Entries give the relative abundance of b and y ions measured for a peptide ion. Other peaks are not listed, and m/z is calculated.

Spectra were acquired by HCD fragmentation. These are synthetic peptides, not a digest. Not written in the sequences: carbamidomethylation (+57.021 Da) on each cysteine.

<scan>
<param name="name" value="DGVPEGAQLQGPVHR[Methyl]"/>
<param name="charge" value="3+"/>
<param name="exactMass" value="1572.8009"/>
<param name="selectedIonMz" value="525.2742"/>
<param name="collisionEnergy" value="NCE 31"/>
<peak_mz>173.056 189.135 261.661 272.124 290.172 326.194 410.743 425.262 474.772 510.291 522.315 538.802 579.336 603.323 651.849 707.395 820.479 948.537 1019.574 1076.596 1205.639</peak_mz>
<rel_int>9.0 9.0 5.0 12.0 6.0 6.0 2.0 2.0 1.0 2.0 14.0 17.0 47.0 11.0 100.0 25.0 14.0 8.0 2.0 9.0 2.0</rel_int>
<ann>"b_2" "y_1" "y_4^2+" "b_3" "y_5^2+" "y_2" "y_7^2+" "y_3" "y_8^2+" "y_9^2+" "y_4" "y_10^2+" "y_5" "y_11^2+" "y_12^2+" "y_6" "y_7" "y_8" "y_9" "y_10" "y_11"</ann>
</scan>

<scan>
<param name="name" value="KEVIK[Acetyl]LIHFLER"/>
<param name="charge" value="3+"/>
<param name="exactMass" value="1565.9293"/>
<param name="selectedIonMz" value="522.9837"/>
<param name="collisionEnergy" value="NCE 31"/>
<peak_mz>175.119 258.145 304.162 320.705 351.190 357.213 407.732 417.246 464.274 470.297 502.319 549.327 564.314 575.853 605.869 632.395 640.403 655.403 696.916 701.373 719.924 753.487 814.457 866.571 927.541 1097.647 1210.731</peak_mz>
<rel_int>15.0 5.0 7.0 9.0 37.0 5.0 6.0 17.0 6.0 7.0 10.0 56.0 58.0 3.0 64.0 1.0 12.0 87.0 4.0 82.0 100.0 19.0 43.0 12.0 43.0 25.0 7.0</rel_int>
<ann>"y_1" "b_2" "y_2" "b_5^2+" "y_5^2+" "b_3" "y_6^2+" "y_3" "y_7^2+" "b_4" "b_8^2+" "y_8^2+" "y_4" "b_9^2+" "y_9^2+" "b_10^2+" "b_5" "y_10^2+" "b_11^2+" "y_5" "y_11^2+" "b_6" "y_6" "b_7" "y_7" "y_8" "y_9"</ann>
</scan>

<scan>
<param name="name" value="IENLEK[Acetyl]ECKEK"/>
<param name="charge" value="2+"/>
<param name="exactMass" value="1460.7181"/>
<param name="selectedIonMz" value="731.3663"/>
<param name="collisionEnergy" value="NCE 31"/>
<peak_mz>147.113 243.134 276.155 357.177 404.250 432.218 470.261 496.740 553.282 564.281 599.304 610.303 674.824 693.324 769.409 863.429 898.452 992.472 1105.556 1186.577 1219.599 1315.620 1348.641</peak_mz>
<rel_int>16.0 72.0 14.0 79.0 13.0 1.0 12.0 9.0 22.0 37.0 7.0 98.0 76.0 40.0 3.0 73.0 4.0 100.0 48.0 1.0 79.0 9.0 19.0</rel_int>
<ann>"y_1" "b_2" "y_2" "b_3" "y_3" "y_6^2+" "b_4" "y_7^2+" "y_8^2+" "y_4" "b_5" "y_9^2+" "y_10^2+" "y_5" "b_6" "y_6" "b_7" "y_7" "y_8" "b_9" "y_9" "b_10" "y_10"</ann>
</scan>

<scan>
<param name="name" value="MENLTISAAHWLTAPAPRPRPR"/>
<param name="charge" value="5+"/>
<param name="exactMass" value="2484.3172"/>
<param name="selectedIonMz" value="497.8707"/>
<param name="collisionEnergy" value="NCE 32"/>
<peak_mz>175.119 261.090 272.172 316.195 339.874 375.133 389.743 425.262 473.788 488.217 509.307 518.964 542.643 559.831 566.322 595.332 616.373 633.027 666.710 704.404 709.412 777.942 813.460 848.979 892.495 949.037</peak_mz>
<rel_int>5.0 31.0 7.0 6.0 2.0 19.0 4.0 4.0 25.0 4.0 11.0 33.0 8.0 35.0 17.0 100.0 62.0 37.0 40.0 15.0 80.0 20.0 13.0 6.0 14.0 3.0</rel_int>
<ann>"y_1" "b_2" "y_2" "y_8^3+" "y_9^3+" "b_3" "y_6^2+" "y_7^2+" "y_8^2+" "b_4" "y_9^2+" "y_13^3+" "y_14^3+" "y_10^2+" "y_15^3+" "y_16^3+" "y_11^2+" "y_17^3+" "y_18^3+" "y_19^3+" "y_12^2+" "y_13^2+" "y_14^2+" "y_15^2+" "y_16^2+" "y_17^2+"</ann>
</scan>

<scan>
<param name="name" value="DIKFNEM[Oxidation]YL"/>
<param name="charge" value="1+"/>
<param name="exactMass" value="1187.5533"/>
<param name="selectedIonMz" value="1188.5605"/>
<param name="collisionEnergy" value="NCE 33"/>
<peak_mz>229.118 295.165 357.213 442.201 504.282 571.243 618.325 685.286 747.367 832.355 894.403 960.450 1057.466 1073.534</peak_mz>
<rel_int>11.0 18.0 29.0 27.0 100.0 4.0 41.0 9.0 50.0 8.0 14.0 31.0 10.0 7.0</rel_int>
<ann>"b_2" "y_2" "b_3" "y_3" "b_4" "y_4" "b_5" "y_5" "b_6" "y_6" "b_7" "y_7" "b_8" "y_8"</ann>
</scan>

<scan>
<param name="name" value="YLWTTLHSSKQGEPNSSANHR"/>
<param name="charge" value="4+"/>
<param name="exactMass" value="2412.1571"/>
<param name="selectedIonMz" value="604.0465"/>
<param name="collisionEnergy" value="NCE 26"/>
<peak_mz>175.119 277.155 336.165 426.221 441.712 442.217 497.258 534.745 545.924 583.619 584.290 598.774 617.302 650.984 671.322 701.336 706.337 713.010 749.853 750.705 785.365 818.383 874.925 882.418 915.444 925.449 975.972</peak_mz>
<rel_int>4.0 22.0 2.0 3.0 17.0 11.0 4.0 2.0 4.0 2.0 4.0 2.0 10.0 27.0 7.0 4.0 9.0 100.0 8.0 12.0 2.0 6.0 3.0 9.0 2.0 2.0 3.0</rel_int>
<ann>"y_1" "b_2" "y_6^2+" "y_3" "y_8^2+" "y_12^3+" "y_4" "y_10^2+" "y_15^3+" "y_16^3+" "y_5" "y_11^2+" "y_17^3+" "y_18^3+" "y_6" "b_19^3+" "y_13^2+" "y_19^3+" "y_14^2+" "y_20^3+" "y_7" "y_15^2+" "y_16^2+" "y_8" "b_16^2+" "y_17^2+" "y_18^2+"</ann>
</scan>